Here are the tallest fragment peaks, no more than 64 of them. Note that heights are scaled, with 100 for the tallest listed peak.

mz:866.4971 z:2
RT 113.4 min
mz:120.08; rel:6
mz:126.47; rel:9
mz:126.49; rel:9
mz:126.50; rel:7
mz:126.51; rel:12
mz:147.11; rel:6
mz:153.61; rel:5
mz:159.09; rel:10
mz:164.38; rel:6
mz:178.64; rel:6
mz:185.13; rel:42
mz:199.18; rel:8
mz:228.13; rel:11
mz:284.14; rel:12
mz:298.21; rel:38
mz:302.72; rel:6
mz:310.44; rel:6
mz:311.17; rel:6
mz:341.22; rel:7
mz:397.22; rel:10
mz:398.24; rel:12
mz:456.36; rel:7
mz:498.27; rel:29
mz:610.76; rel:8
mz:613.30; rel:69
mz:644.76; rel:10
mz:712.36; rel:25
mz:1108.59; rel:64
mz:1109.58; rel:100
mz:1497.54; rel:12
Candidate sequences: {"ALIINVPWIVN[Deamidated]GFFK": "almost certain"}
Molecular formula: C87H130N18O19 | Calculated mass: 1730.9760 Da | Mass error: +2.1 ppm | Backbone bonds with an ion: 7 of 14 | Protein's organism: Sordaria macrospora | Neutral mass: 1730.980 Da | Order not shown by the fragments: A1-L2, I4-V6, P7-I9, G12-F14
Annotation: 147.11 y1; 498.27 y4; 613.30 y5; 712.36 y6; 1108.59 y9; 185.13 b2; 298.21 b3; 228.13 internal-IN; 284.14 internal-PW; 311.17 internal-NVP; 341.22 internal-IIN; 397.22 internal-PWI; 120.08 imm(F); 159.09 imm(W)

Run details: Material from Sordaria macrospora was analysed. Recorded for this sample: strain: R19027 (wild type); genotype: wild type; genome: PRJNA391581; material: mycelium; time: 7 days; medium: BMM liquid medium; method: trypsin digestion, pH 8. The digest was prepared with trypsin.